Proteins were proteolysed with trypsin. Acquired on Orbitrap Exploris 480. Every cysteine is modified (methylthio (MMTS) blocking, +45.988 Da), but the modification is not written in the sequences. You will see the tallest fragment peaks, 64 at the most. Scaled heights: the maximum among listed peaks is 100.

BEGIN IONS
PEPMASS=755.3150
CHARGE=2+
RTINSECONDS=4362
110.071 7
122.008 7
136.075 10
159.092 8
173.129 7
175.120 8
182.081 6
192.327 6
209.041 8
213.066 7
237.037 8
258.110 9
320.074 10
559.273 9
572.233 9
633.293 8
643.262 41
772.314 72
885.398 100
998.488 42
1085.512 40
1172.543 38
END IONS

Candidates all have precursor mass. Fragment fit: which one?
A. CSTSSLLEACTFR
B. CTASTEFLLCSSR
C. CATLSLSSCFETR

The answer is A. b and y ion matches: 9 for A, 1 for B and 1 for C.

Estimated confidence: 0.99
Marked peaks:
122.008	a1
175.120	y1
209.041	a2
237.037	b2
320.074	b3-18
572.233	y4
643.262	y5
772.314	y6
885.398	y7
998.488	y8
1085.512	y9
1172.543	y10